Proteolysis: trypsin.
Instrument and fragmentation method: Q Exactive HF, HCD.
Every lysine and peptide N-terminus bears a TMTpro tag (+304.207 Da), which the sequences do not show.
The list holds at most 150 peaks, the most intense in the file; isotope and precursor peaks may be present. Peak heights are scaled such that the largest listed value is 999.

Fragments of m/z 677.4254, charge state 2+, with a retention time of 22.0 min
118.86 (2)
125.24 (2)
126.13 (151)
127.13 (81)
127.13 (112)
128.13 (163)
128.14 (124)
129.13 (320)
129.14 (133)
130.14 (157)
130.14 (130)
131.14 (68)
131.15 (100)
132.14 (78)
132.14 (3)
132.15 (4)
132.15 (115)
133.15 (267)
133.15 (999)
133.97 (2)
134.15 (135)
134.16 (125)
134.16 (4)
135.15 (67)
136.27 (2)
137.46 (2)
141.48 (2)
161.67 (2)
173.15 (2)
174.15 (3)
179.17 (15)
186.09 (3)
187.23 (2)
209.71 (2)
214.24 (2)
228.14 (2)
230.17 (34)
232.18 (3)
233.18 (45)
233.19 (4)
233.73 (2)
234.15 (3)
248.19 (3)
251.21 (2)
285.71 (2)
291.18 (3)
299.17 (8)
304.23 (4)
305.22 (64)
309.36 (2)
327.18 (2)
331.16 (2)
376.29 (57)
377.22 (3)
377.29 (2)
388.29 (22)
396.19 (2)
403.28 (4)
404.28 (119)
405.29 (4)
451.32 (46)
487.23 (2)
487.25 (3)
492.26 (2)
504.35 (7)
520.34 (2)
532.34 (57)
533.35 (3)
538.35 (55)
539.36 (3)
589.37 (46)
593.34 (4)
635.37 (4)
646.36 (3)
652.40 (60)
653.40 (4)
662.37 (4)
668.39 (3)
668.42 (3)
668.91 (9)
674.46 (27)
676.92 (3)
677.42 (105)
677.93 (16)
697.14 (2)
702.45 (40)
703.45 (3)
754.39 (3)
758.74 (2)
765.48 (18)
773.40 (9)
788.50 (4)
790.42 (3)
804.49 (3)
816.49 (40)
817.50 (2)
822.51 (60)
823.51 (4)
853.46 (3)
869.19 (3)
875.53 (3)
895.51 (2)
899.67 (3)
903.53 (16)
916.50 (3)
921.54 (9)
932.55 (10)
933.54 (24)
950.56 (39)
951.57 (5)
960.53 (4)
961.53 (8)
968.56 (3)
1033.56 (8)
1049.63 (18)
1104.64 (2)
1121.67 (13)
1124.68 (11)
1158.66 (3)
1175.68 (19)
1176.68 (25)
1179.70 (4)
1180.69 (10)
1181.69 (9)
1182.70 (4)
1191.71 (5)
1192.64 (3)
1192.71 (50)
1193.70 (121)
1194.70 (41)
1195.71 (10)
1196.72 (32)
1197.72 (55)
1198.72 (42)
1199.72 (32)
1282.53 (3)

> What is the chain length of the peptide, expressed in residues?
Its length is 7 residues.

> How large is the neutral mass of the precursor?
It comes to 1352.836 Da, via (m/z − 1.00728) × 2.

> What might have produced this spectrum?
1) VQGLNSK (0.99)

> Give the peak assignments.
126.13: reporter, 127.13: reporter, 127.13: reporter, 128.13: reporter, 128.14: reporter, 129.13: reporter, 129.14: reporter, 130.14: reporter, 130.14: reporter, 131.14: reporter, 131.15: reporter, 132.14: reporter, 132.14: reporter, 132.15: reporter, 132.15: reporter, 133.15: reporter, 133.15: reporter, 134.15: reporter, 134.16: reporter, 134.16: reporter, 135.15: reporter, 186.09: internal QG, 228.14: internal LN, 299.17: internal QGL, 305.22: tag ion, 376.29: a1, 377.29: a1 isotope, 404.28: b1, 405.29: b1 isotope, 451.32: y1, 504.35: a2, 520.34: y2-H2O, 532.34: b2, 533.35: b2 isotope, 538.35: y2, 539.36: y2 isotope, 589.37: b3, 635.37: y3-NH3, 652.40: y3, 653.40: y3 isotope, 668.42: precursor-H2O 2+, 668.91: precursor-NH3 2+, 674.46: a4, 677.42: precursor 2+, 677.93: precursor 2+ isotope, 702.45: b4, 703.45: b4 isotope, 765.48: y4, 788.50: a5, 804.49: y5-H2O, 816.49: b5, 817.50: b5 isotope, 822.51: y5, 823.51: y5 isotope, 875.53: a6, 903.53: b6, 932.55: y6-H2O, 933.54: y6-NH3, 950.56: y6, 951.57: y6 isotope

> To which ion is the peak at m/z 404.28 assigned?
The identity of the m/z 404.28 peak is b1: the first residue (V), charge 1+.

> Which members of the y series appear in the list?
y1, y2, y3, y4, y5 and y6.

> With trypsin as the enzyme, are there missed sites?
None.